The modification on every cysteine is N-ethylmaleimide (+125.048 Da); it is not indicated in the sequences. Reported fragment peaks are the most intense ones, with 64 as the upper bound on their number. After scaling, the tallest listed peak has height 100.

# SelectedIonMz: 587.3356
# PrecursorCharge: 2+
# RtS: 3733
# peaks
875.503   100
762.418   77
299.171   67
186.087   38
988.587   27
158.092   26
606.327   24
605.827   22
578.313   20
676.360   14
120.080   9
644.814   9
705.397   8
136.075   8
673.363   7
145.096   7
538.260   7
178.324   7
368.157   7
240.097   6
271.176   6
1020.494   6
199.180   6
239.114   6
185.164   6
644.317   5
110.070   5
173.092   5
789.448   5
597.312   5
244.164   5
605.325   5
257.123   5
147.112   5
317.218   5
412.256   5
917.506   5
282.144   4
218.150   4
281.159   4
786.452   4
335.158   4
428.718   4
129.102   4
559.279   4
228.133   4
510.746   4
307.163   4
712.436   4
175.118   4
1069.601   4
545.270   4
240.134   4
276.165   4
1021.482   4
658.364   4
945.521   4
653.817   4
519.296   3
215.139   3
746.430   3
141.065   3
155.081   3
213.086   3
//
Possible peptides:
#1 NAILGVSMAVAK: 0.99
Theoretical neutral mass: 1172.6587 Da; Mass error: -1.8 ppm; Explained intensity: 60%; Residues the ladder does not order: N1-A2, M8-A9
Annotation: y1 (147.112) | y2 (218.150) | y3 (317.218) | y5 (519.296) | y6 (606.327) | y7 (705.397) | y8 (762.418) | y9 (875.503) | y10 (988.587) | b2 (186.087) | b3 (299.171) | b4 (412.256) | y1-H2O (129.102) | b3-H2O (281.159) | b3-NH3 (282.144) | a2 (158.092) | a3 (271.176)

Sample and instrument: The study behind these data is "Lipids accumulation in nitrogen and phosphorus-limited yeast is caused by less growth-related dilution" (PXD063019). Species in the dataset: Yarrowia lipolytica and Rhodotorula toruloides. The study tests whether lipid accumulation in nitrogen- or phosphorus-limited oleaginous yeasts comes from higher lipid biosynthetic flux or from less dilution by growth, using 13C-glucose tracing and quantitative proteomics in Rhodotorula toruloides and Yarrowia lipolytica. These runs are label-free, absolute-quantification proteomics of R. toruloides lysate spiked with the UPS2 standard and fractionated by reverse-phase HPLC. The digesting enzyme was trypsin. The fragments were produced by HCD.